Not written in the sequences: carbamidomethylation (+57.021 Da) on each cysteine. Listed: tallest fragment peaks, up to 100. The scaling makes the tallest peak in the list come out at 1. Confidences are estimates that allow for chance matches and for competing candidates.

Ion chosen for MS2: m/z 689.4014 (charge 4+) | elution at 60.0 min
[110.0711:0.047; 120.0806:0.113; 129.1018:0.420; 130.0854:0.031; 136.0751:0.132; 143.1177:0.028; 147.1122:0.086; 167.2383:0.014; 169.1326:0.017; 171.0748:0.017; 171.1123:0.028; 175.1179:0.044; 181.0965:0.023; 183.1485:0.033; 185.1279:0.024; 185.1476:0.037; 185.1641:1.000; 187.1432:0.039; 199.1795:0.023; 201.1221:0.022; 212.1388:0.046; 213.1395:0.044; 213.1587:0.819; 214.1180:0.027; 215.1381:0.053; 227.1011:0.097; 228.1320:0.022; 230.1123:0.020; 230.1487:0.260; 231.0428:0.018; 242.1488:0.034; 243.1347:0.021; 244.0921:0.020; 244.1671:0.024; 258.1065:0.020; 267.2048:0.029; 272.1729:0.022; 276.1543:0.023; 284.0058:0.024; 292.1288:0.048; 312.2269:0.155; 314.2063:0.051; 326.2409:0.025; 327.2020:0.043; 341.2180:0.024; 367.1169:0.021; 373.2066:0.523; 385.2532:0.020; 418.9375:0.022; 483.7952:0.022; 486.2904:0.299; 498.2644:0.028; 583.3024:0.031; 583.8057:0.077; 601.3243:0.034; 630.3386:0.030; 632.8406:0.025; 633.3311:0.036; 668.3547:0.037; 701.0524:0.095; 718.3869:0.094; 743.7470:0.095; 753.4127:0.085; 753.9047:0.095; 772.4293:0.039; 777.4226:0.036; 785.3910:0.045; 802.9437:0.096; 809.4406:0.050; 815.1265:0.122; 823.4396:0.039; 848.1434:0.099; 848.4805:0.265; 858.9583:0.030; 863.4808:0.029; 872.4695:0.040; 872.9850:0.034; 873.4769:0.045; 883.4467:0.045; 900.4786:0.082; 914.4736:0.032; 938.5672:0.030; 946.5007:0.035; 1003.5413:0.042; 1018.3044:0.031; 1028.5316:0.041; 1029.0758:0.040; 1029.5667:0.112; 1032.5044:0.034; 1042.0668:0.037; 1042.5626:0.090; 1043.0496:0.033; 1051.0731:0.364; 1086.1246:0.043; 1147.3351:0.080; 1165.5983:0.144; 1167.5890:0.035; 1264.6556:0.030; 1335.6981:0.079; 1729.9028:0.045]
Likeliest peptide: VLVLTKPLGTQVAVAVHQWLDIPEK
Probability: 99%
Alternatives: none
Modifications: none
Molecular formula: C129H212N32O34
Explained intensity: 74%
Backbone bonds with an ion: 17 of 24
Protein match: Selenide, water dikinase 1 (SEPHS1, P49903)
Species: Homo sapiens
Measured neutral mass: 2753.576 Da
Stretches of unproven order: V1-L2, P7-Q11, A13-V14, W19-L20
Assigned peaks:
147.1122: y1
276.1543: y2
373.2066: y3
486.2904: y4
601.3243: y5
900.4786: y7
1028.5316: y8
1165.5983: y9
583.3024: y9^2
1264.6556: y10
632.8406: y10^2
1335.6981: y11
668.3547: y11^2
753.4127: y13^2
802.9437: y14^2
1051.0731: y19^2
701.0524: y19^3
743.7470: y20^3
777.4226: y21^3
815.1265: y22^3
848.1434: y23^3
213.1587: b2
312.2269: b3
129.1018: y1-18
130.0854: y1-17
883.4467: y7-17
1042.0668: y19-18^2
1042.5626: y19-17^2
185.1641: a2
143.1177: LG-28 internal
171.1123: LG internal
187.1432: LT-28 internal
212.1388: TK-18 internal
215.1381: LT internal
227.1011: PE internal
228.1320: QV internal
230.1123: TQ internal
230.1487: TK internal
242.1488: AVA internal
314.2063: VLT internal
326.2409: LVL internal
327.2020: TKP internal
341.2180: VAVA internal
110.0711: imm. H
848.4805: y23^3 iso1

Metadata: The sample was taken from Homo sapiens. Peptides were fragmented with HCD.